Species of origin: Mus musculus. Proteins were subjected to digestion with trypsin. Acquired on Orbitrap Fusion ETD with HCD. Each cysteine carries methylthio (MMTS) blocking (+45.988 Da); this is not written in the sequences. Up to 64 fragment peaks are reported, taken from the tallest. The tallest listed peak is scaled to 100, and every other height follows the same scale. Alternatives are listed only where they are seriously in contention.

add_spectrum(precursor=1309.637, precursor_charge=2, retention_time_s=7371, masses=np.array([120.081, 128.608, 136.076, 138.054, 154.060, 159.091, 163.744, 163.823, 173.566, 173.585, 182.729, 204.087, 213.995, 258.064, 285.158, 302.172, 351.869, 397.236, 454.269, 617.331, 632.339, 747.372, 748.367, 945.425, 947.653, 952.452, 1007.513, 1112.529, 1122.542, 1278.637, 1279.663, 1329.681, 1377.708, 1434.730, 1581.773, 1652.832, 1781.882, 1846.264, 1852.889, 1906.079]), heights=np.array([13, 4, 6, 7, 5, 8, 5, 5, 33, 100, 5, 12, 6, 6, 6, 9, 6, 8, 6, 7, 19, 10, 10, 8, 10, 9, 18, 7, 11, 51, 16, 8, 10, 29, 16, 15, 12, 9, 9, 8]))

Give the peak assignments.
mz,ion
120.081,immonium F
136.076,immonium Y
302.172,b3
454.269,b5-H2O
617.331,b6-H2O
632.339,y5
747.372,y6
748.367,b7-H2O
1007.513,y8
1122.542,y9
1278.637,y11
1377.708,y12
1434.730,y13
1581.773,y14
1652.832,y15
1781.882,y16
1852.889,y17

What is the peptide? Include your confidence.
SLTLGYMAEAFGVGVDFIDQELSR (99%)